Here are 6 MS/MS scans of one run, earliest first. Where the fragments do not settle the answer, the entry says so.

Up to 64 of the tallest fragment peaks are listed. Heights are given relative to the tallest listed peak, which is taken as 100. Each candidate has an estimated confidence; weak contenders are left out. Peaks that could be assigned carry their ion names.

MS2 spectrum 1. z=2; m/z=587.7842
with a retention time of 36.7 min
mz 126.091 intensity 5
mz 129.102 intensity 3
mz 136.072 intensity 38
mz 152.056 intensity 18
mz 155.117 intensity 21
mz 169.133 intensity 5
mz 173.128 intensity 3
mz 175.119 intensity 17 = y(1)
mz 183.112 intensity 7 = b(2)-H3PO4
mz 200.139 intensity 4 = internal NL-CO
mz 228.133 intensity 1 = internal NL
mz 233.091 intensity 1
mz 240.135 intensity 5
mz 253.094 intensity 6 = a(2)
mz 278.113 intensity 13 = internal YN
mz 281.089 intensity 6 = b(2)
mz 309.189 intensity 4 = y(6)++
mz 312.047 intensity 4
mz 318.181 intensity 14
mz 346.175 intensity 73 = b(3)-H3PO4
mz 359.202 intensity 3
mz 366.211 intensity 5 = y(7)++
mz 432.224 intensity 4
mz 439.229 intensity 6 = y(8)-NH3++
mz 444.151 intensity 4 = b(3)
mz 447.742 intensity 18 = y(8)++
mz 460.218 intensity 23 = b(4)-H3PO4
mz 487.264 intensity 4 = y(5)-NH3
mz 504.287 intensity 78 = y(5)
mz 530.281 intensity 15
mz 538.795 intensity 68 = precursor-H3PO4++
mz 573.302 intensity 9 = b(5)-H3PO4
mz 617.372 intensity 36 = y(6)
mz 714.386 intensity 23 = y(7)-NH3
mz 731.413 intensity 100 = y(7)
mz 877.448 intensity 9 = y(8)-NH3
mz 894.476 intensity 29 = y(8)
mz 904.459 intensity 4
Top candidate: S[Phospho]LYNLGGSKR [99%]
Cleavages seen: 5 of 9
Residues whose order the peaks leave open: S1-L2, G6-K9

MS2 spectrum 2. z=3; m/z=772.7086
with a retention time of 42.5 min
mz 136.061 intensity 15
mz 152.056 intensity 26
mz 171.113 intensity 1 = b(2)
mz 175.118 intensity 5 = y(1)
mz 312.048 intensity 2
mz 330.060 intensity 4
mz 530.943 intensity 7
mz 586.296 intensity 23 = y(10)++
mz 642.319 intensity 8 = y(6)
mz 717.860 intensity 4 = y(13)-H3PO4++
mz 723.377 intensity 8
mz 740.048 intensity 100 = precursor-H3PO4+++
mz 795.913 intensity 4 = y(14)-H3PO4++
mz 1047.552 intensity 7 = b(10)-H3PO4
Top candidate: IGTLQDRPPS[Phospho]PFREPPGSER [90%]
Cleavages seen: 4 of 19
Residues whose order the peaks leave open: I1-G2, T3-S10, P11-E14, P15-E19

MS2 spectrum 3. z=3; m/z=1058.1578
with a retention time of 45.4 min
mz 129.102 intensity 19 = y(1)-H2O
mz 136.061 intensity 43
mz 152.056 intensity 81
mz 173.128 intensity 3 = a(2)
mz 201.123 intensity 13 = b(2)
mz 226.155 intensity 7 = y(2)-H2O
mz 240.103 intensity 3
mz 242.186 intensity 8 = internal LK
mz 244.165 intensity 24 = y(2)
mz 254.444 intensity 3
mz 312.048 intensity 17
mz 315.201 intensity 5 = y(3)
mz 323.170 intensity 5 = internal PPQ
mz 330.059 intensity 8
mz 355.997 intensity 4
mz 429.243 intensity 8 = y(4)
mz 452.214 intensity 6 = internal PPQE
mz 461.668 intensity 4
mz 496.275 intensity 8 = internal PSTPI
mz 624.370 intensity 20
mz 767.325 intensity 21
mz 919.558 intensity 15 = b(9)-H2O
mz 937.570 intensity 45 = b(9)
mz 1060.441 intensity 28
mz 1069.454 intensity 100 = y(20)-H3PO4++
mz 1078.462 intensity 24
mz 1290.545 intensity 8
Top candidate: SILKPSTPIPPQEGEEVGES[Phospho]SEEQDNAPK [20%] / SILKPSTPIPPQEGEEVGESS[Phospho]EEQDNAPK [20%] / SILKPST[Phospho]PIPPQEGEEVGESSEEQDNAPK [10%] / SILKPS[Phospho]TPIPPQEGEEVGESSEEQDNAPK [5%]
Positional isomers that this scan does not fully resolve.

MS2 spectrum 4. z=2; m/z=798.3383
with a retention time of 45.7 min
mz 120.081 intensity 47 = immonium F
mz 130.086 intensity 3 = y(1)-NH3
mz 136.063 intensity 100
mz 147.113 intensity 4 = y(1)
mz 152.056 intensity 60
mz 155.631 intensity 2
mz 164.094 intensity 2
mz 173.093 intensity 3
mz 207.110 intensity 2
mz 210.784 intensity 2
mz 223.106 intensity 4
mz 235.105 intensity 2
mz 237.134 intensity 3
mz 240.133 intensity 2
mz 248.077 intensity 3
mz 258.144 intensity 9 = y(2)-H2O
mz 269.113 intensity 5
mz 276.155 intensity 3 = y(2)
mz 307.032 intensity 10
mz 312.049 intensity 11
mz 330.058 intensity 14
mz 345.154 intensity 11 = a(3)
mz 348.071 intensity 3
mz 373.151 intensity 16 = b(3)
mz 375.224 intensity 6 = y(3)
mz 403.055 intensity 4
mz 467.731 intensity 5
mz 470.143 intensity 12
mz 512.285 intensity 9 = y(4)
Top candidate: [Gln->pyro-Glu]-QNFSSQS[Phospho]LEHVEK [40%] / [Gln->pyro-Glu]-QNFSS[Phospho]QSLEHVEK [30%] / [Gln->pyro-Glu]-QNFS[Phospho]SQSLEHVEK [20%]
Positional isomers that this scan does not fully resolve.

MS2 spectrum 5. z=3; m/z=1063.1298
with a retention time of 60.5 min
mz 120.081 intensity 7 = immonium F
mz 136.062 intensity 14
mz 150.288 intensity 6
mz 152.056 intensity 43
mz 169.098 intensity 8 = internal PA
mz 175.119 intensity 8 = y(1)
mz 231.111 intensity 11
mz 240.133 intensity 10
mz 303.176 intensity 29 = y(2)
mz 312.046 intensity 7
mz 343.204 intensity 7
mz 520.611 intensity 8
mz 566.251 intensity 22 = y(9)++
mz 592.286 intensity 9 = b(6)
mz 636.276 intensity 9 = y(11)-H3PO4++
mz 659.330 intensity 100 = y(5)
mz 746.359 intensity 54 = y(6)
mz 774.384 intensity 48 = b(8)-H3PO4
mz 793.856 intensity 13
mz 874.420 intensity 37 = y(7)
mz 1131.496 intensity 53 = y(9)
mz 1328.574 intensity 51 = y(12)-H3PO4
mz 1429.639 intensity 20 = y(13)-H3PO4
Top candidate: GSFSGRLS[Phospho]PAYSLGSLTGAS[Phospho]PC[Carbamidomethyl]QSPC[Carbamidomethyl]VQR [60%] / GSFS[Phospho]GRLSPAYSLGSLTGAS[Phospho]PC[Carbamidomethyl]QSPC[Carbamidomethyl]VQR [10%] / GS[Phospho]FSGRLSPAYSLGSLTGAS[Phospho]PC[Carbamidomethyl]QSPC[Carbamidomethyl]VQR [10%]
Positional isomers that this scan does not fully resolve.

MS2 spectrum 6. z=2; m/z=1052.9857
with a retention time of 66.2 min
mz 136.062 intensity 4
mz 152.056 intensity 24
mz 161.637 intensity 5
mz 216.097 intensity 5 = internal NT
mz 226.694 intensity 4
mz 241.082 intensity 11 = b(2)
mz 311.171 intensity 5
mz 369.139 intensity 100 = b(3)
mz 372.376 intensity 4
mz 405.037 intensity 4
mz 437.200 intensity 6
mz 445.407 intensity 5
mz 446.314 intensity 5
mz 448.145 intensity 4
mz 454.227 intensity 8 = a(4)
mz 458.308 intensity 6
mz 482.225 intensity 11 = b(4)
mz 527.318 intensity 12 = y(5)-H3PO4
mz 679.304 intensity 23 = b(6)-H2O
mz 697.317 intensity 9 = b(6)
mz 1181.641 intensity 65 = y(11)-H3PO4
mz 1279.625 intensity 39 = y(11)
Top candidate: [Gln->pyro-Glu]-QEQINTEPLEDTVLS[Phospho]PTK [70%] / [Gln->pyro-Glu]-QEQINTEPLEDTVLSPT[Phospho]K [20%]
Positional isomers that this scan does not fully resolve.

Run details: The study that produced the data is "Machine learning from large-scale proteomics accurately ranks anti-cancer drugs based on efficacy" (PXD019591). Material from Homo sapiens was analysed. Experimental condition: material: cancer cell line. The proteins underwent trypsin digestion. The instrument in this experiment was Q Exactive Plus.